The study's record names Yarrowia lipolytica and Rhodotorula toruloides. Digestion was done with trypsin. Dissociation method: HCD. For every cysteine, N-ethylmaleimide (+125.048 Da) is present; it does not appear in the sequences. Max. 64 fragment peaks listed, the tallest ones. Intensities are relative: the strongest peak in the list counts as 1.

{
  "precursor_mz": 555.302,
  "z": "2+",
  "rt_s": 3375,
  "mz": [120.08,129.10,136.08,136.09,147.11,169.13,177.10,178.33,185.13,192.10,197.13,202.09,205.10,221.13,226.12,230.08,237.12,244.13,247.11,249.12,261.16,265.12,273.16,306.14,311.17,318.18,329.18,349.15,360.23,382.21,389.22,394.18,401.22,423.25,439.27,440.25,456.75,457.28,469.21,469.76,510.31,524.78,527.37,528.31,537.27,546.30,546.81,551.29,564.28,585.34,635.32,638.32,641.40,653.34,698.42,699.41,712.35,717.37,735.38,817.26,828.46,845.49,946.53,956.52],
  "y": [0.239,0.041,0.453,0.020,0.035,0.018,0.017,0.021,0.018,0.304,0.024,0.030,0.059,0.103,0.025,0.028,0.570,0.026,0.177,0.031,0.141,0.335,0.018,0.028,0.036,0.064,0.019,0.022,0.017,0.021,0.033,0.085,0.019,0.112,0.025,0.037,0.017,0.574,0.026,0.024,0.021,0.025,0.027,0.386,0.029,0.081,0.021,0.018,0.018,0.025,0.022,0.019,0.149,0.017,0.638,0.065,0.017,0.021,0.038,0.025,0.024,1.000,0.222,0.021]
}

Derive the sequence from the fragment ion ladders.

The 2+ precursor at m/z 555.302 corresponds to a neutral mass of 1108.589 Da.

y ladder (C-terminus first), start = water + proton (19.018):
y1 147.11: +128.09 = K
y2 261.16: +114.05 = N
y3 360.23: +99.07 = V
y4 457.28: +97.05 = P
y5 528.31: +71.03 = A
y6 641.40: +113.09 = L/I
y7 698.42: +57.02 = G
y8 845.49: +147.07 = F
y9 946.53: +101.04 = T
Mass difference, last y ion to MH+: 163.07 = Y

For the b series, read from the N-terminus and start from a proton (1.007):
b2 265.12: +264.11 = a gap, perhaps T + Y
b4 469.21: +204.09 = a gap, perhaps F + G

Peptide match YTFGLAPVNK; calc. mass 1108.592 Da. These steps cannot tell L from I.

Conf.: 99%
Peaks accounted for:
- 120.08: Imm-F
- 129.10: y1-H2O
- 136.08: Imm-Y
- 147.11: y1
- 169.13: internal-PV-CO
- 177.10: internal-FG-CO
- 185.13: internal-LA
- 197.13: internal-PV
- 205.10: internal-FG
- 221.13: internal-TF-CO
- 237.12: a2
- 244.13: y2-NH3
- 247.11: b2-H2O
- 249.12: internal-TF
- 261.16: y2
- 265.12: b2
- 306.14: internal-TFG
- 311.17: internal-PVN
- 318.18: internal-FGL
- 360.23: y3
- 382.21: internal-APVN
- 389.22: internal-FGLA
- 394.18: b3-H2O
- 423.25: y8^2
- 439.27: y4-H2O
- 440.25: y4-NH3
- 457.28: y4
- 469.21: b4
- 528.31: y5
- 546.30: precursor-H2O^2
- 564.28: b5-H2O
- 635.32: b6-H2O
- 641.40: y6
- 698.42: y7
- 828.46: y8-NH3
- 845.49: y8
- 946.53: y9